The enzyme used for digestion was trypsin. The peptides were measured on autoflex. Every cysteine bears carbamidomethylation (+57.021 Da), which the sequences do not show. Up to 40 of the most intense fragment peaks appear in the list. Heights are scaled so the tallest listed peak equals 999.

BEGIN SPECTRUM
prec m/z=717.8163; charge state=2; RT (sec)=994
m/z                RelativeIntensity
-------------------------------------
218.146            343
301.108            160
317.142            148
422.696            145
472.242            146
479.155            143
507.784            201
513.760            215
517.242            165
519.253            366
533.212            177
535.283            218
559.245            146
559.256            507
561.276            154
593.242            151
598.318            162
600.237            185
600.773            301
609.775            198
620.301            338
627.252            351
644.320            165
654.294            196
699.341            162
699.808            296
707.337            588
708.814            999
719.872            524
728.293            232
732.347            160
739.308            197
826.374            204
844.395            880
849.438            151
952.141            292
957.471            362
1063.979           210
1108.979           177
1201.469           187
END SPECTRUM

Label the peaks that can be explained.
y2: 218.146
y4: 519.253
y5: 620.301
y6: 707.337
y7: 844.395
y7++: 422.696
y8: 957.471
y9++: 559.256
y10++: 609.775
b6: 728.293
y7-H2O: 826.374
y10-H2O++: 600.773
b10-H2O++: 600.237
precursor-H2O++: 708.814

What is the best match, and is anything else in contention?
{"ESTCIHSTWDAK": "99%"}

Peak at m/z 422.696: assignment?
Peak at m/z 422.696, assigned y7++: the last 7 residues (HSTWDAK), charge 2+.